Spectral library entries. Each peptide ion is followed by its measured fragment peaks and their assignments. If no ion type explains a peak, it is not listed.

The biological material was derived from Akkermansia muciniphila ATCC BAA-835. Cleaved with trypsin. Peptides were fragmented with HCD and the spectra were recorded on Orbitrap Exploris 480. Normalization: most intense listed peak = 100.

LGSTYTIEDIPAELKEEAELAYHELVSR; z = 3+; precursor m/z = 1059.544
136.075; 8 = Imm-Y / 171.113; 7 = b2
298.140; 8 = internal-PAE / 341.183; 13 = b4-H2O
411.225; 8 = internal-IPAE / 539.319; 7 = internal-PAELK
603.346; 7 = y5 / 605.292; 16 = b6-H2O
623.302; 9 = b6 / 718.378; 9 = b7-H2O
740.406; 15 = y6 / 837.424; 7 = y14(2+)
893.973; 8 = y15(2+) / 903.470; 18 = y7
974.502; 23 = y8 / 980.457; 12 = b9
1042.541; 100 = y18(2+) / 1087.589; 15 = y9
1099.086; 27 = y19(2+) / 1156.596; 28 = y20(2+)
1212.108; 10 = y21-H2O(2+) / 1216.624; 11 = y10
1221.119; 59 = y21(2+) / 1277.664; 36 = y22(2+)
1287.672; 12 = y11 / 1328.188; 44 = y23(2+)
1409.722; 16 = y24(2+) / 1416.715; 8 = y12
1545.753; 11 = y13
Est. probability: 0.99

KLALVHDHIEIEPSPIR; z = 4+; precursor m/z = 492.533
102.055; 33 = Imm-E / 175.119; 27 = y1
285.174; 27 = y5(2+) / 385.256; 62 = y3
457.764; 26 = b8(2+) / 472.288; 25 = y4
514.305; 16 = b9(2+) / 551.331; 13 = y5-H2O
569.340; 100 = y5 / 578.827; 86 = b10(2+)
635.367; 18 = b11(2+) / 680.378; 10 = y6-H2O
699.890; 14 = b12(2+)
Est. probability: 0.99

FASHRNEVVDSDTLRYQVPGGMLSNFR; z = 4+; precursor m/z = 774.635
120.081; 39 = Imm-F / 191.118; 22 = a2
421.699; 56 = b7(2+) / 471.233; 65 = b8(2+)
489.744; 94 = y9(2+) / 520.766; 24 = b9(2+)
523.262; 33 = y4 / 578.279; 29 = b10(2+)
636.347; 28 = y5 / 673.662; 41 = b17(3+)
696.322; 18 = b6-NH3 / 749.369; 39 = y6-H2O
824.405; 17 = y7 / 869.955; 28 = y15(2+)
881.430; 46 = y8 / 927.464; 17 = y16(2+)
941.460; 21 = b8 / 959.808; 42 = y25(3+)
970.986; 36 = y17(2+) / 978.483; 100 = y9
1009.987; 57 = b17(2+) / 1028.502; 74 = y18(2+)
1059.527; 63 = b18(2+) / 1078.042; 43 = y19(2+)
Est. probability: 0.99